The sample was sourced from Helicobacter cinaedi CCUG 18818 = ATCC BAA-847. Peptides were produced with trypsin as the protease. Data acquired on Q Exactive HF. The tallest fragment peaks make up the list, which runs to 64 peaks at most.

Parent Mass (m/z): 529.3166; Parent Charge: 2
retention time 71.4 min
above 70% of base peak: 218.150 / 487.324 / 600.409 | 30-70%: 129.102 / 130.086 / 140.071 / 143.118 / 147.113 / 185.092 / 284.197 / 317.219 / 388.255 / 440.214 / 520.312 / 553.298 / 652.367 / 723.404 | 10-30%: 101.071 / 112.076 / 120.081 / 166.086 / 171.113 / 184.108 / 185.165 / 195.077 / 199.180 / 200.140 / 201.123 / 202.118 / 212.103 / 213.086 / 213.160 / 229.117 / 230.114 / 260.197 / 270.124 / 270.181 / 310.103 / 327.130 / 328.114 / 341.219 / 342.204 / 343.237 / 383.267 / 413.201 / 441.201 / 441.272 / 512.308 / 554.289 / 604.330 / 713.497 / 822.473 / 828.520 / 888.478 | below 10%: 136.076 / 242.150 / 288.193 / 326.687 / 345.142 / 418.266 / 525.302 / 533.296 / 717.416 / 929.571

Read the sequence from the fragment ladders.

A precursor at m/z 529.3166 with charge 2+ means a neutral mass of 1056.619 Da.

y ions read from the C-terminal end; the starting point is water plus a proton (19.018):
y1 147.113: +128.095 = K
y2 218.150: +71.037 = A
y3 317.219: +99.069 = V
y4 388.255: +71.036 = A
y5 487.324: +99.069 = V
y6 600.409: +113.085 = L/I
y7 713.497: +113.088 = L/I
y8 828.520: +115.023 = D
y9 929.571: +101.051 = T
From: last y ion; to: whole peptide (MH+); difference: 128.05 = Q

b series, read from the N-terminus, starting from a proton (1.007):
b2 230.114: +229.107 = perhaps Q + T (order unknown)
b3 345.142: +115.028 = D

The match is QTDLIVAVAK (calculated mass 1056.618 Da). The mass differences alone cannot distinguish L from I.

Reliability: 99%
Assigned peaks: 147.113 is y1, 218.150 is y2, 317.219 is y3, 388.255 is y4, 487.324 is y5, 600.409 is y6, 713.497 is y7, 828.520 is y8, 929.571 is y9, 230.114 is b2, 345.142 is b3, 129.102 is y1-H2O, 130.086 is y1-NH3, 200.140 is y2-H2O, 201.123 is y2-NH3, 212.103 is b2-H2O, 213.086 is b2-NH3, 327.130 is b3-H2O, 328.114 is b3-NH3, 440.214 is b4-H2O, 441.201 is b4-NH3, 553.298 is b5-H2O, 652.367 is b6-H2O, 723.404 is b7-H2O, 822.473 is b8-H2O, 101.071 is a1, 202.118 is a2, 520.312 is parent-H2O^2, 143.118 is int VA-CO, 171.113 is int VA, 185.165 is int IV-CO, 213.160 is int IV, 229.117 is int DL, 242.150 is int AVA, 270.181 is int VAV, 284.197 is int IVA, 341.219 is int VAVA, 342.204 is int DLI, 383.267 is int IVAV, 441.272 is int DLIV